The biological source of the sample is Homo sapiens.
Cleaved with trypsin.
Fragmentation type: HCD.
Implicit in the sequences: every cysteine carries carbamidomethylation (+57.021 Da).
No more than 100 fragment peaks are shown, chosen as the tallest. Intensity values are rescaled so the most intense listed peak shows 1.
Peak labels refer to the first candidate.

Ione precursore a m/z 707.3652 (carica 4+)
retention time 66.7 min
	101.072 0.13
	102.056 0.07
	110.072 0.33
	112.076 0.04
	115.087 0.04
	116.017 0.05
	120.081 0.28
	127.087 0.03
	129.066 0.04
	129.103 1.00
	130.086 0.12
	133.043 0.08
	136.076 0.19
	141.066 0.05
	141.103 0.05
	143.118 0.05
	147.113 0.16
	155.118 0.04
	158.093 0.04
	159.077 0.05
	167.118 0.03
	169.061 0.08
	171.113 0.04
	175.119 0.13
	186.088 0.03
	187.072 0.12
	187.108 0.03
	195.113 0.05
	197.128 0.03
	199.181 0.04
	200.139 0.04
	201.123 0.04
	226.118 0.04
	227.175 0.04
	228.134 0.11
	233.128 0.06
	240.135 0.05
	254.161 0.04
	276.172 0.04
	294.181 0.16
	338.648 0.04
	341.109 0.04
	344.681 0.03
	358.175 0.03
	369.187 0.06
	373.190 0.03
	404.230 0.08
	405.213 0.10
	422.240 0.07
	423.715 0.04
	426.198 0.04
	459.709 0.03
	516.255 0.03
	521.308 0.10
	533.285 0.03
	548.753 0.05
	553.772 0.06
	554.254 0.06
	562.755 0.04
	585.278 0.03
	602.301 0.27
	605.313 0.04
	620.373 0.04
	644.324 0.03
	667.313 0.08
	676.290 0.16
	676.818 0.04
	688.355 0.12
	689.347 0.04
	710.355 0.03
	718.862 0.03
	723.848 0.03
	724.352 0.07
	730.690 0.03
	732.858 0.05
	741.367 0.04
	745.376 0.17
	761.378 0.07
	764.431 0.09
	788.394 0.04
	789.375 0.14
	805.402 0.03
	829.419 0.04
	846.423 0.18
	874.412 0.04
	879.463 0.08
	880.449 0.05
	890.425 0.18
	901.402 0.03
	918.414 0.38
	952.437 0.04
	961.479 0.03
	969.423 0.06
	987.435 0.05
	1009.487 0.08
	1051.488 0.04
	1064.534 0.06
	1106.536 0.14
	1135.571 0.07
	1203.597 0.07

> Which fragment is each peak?
y1 +K (147.11), y2 +F (294.18), y3 +Q (422.24), y4 +V (521.31), y5 +V (620.37), y7 +GS (764.43), y8 +D (879.46), y10 +GQ (1064.53), y11 +A (1135.57), b2 +EG (187.07), b6 (644.32), b9 +NND (987.44), b10++ +H (562.76), b13++ +INL (732.86), b15++ +KV (846.42), b19+++ (688.36), y1-H2O (129.10), y1-NH3 (130.09), y2-H2O (276.17), y3-H2O (404.23), y3-NH3 (405.21), b2-H2O (169.06), b9-H2O (969.42), b12-H2O++ (667.31), b13-H2O++ (723.85), b13-NH3++ (724.35), b14-NH3++ (788.39), a1 (102.06), a2 (159.08), internal VAG (228.13), Q immonium (101.07), H immonium (110.07), F immonium (120.08)

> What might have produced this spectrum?
EGVKTENNDHINLKVAGQDGSVVQFK - 99%

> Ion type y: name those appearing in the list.
y1, y2, y3, y4, y5, y7, y8, y10 and y11.

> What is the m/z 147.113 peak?
Assignment for m/z 147.113: y1, i.e. the last residue (K), charge 1+.

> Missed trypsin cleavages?
Missed cleavages: 2; C-terminal to K4 and K14.

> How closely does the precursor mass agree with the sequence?
Taking 707.3650 as the calculated m/z, the error equals +0.3 ppm.